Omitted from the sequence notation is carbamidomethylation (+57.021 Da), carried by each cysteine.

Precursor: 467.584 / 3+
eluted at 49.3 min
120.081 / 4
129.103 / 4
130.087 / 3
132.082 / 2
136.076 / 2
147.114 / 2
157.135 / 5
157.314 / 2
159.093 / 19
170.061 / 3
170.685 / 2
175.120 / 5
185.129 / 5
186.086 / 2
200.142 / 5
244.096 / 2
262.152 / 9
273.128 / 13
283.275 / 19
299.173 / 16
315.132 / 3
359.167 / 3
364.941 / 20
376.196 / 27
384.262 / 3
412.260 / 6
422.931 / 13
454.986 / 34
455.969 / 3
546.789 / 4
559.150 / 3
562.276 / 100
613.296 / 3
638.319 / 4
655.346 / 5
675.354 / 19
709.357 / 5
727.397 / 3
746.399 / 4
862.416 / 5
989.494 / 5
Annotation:
175.12 y1
262.15 y2
376.20 y3
562.28 y4
675.35 y5
746.40 y6
989.49 y8
185.13 b2
299.17 b3
412.26 b4
655.35 b6
359.17 y3-NH3
273.13 y4-NH3²⁺
638.32 b6-NH3
709.36 b7-NH3
157.14 a2
384.26 a4
244.10 int. QD
315.13 int. QDA
159.09 imm W
Likeliest peptide: IANIQDAIWNSR (confidence 0.99)
PTMs: none
Calculated mass: 1399.7208 Da
Share of listed intensity explained: 65%
Bonds covered: 9 of 11

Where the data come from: Source species: Homo sapiens. The digestion used trypsin. Spectra were acquired by HCD fragmentation.